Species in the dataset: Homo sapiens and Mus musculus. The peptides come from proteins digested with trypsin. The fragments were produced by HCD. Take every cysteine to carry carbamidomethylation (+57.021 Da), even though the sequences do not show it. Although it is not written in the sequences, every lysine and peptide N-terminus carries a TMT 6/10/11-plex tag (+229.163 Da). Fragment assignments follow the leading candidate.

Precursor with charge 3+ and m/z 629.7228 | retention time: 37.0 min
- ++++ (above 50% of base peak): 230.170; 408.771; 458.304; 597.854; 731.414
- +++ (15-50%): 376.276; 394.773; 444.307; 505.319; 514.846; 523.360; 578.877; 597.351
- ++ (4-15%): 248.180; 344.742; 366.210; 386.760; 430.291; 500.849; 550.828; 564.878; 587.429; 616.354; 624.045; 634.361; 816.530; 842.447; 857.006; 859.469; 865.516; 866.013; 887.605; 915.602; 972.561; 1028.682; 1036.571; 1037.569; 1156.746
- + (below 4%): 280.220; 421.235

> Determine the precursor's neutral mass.
Mass (neutral) 1886.147 Da, computed as (m/z − 1.00728) × 3.

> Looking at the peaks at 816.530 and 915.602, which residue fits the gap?
Gap: 99.072 | Match: valine (V) | Residue mass: 99.068

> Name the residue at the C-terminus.
K = lysine.

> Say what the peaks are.
  230.170 intact tag
  344.742 b2++
  366.210 y4++
  376.276 y1
  408.771 b3++
  421.235 y5-H2O++
  458.304 b4++
  505.319 y2
  514.846 b5++
  578.877 b6++
  587.429 b1
  616.354 y3-H2O
  624.045 precursor-NH3+++
  634.361 y3
  731.414 y4
  816.530 b3
  842.447 y5-NH3
  859.469 y5
  887.605 a4
  915.602 b4
  972.561 y6
  1028.682 b5
  1156.746 b6

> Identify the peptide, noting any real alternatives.
  KTQVLQPEEK, firm, 99%

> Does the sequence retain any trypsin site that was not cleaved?
Missed cleavage count: 1; located after K1.